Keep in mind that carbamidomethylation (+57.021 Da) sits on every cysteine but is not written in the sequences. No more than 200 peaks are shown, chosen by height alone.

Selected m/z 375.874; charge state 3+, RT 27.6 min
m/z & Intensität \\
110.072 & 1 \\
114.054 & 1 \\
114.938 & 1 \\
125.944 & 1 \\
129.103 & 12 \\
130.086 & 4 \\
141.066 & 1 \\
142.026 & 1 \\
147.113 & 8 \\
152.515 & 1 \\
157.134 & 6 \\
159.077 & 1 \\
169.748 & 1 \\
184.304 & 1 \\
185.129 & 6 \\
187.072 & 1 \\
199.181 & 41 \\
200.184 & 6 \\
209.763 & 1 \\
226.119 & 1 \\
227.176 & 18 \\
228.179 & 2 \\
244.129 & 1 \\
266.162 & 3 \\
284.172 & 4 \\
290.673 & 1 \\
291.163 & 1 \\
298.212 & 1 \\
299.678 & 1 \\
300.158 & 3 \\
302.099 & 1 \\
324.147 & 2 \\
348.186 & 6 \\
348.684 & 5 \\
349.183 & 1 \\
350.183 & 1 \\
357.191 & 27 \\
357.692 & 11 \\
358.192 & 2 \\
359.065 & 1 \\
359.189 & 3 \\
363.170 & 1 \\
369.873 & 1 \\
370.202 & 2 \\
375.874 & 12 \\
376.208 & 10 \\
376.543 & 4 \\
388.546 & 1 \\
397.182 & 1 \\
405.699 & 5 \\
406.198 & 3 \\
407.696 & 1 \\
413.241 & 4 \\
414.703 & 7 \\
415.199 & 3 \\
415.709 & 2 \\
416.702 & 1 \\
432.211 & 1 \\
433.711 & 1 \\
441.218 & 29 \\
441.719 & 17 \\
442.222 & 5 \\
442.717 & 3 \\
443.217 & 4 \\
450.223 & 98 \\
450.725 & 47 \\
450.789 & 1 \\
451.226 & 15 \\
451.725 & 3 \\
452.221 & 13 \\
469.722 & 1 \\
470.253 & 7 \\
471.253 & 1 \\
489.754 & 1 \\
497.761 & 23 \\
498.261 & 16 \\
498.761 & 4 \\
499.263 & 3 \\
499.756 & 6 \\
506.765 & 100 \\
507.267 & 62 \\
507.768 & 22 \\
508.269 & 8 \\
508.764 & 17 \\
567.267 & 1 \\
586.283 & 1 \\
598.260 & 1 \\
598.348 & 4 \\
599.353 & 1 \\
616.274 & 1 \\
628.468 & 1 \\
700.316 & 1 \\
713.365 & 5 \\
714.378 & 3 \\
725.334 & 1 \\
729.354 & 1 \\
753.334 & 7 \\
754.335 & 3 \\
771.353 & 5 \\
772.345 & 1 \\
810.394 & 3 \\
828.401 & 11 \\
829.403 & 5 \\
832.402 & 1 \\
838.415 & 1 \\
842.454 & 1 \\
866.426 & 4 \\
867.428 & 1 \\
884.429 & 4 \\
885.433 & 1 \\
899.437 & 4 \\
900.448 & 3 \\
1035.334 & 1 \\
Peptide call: ILADDKWHK
P(correct): 99%
Also possible: none close
PTMs: none; Molecular formula: C52H80N14O14; Matched intensity: 86%; Bond coverage: 8 of 8; Neutral mass: 1124.600 Da; Order not fixed by the main ion series: none
Identified fragments: immonium H at 110.072, y1-H2O at 129.103, y1-NH3 at 130.086, y1 at 147.113, int LA-CO at 157.134, int AD-CO at 159.077, int LA at 185.129, int AD at 187.072, a2 at 199.181, a2 iso1 at 200.184, b2 at 227.176, b2 iso1 at 228.179, int DK at 244.129, y2-H2O at 266.162, y2 at 284.172, y4-NH3^2 at 291.163, b3 at 298.212, y4^2 at 299.678, int LAD at 300.158, int ADD at 302.099, int WH at 324.147, y5-H2O^2 at 348.186, y5-H2O^2 iso1 at 348.684, y5-H2O^2 iso2 at 349.183, y5^2 at 357.191, y5^2 iso1 at 357.692, y5^2 iso2 at 358.192, parent-H2O^3 at 369.873, parent-NH3^3 at 370.202, parent^3 at 375.874, parent^3 iso1 at 376.208, parent^3 iso2 at 376.543, y6-H2O^2 at 405.699, y6-H2O^2 iso1 at 406.198, b4 at 413.241, y6^2 at 414.703, y7-H2O^2 at 441.218, y7-H2O^2 iso1 at 441.719, y7-H2O^2 iso2 at 442.222, y7^2 at 450.223, y7^2 iso1 at 450.725, y7^2 iso2 at 451.226, y7^2 iso3 at 451.725, y3 at 470.253, y3 iso1 at 471.253, y8-H2O^2 at 497.761, y8-H2O^2 iso1 at 498.261, y8-H2O^2 iso2 at 498.761, y8-H2O^2 iso3 at 499.263, y8^2 at 506.765, y8^2 iso1 at 507.267, y8^2 iso2 at 507.768, y8^2 iso3 at 508.269, int DKWH at 567.267, y4 at 598.348, y4 iso1 at 599.353, y6-H2O at 810.394, y6 at 828.401, y6 iso1 at 829.403, y7 at 899.437, y7 iso1 at 900.448

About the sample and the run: This sample is of Homo sapiens origin. Fragmentation mode: HCD.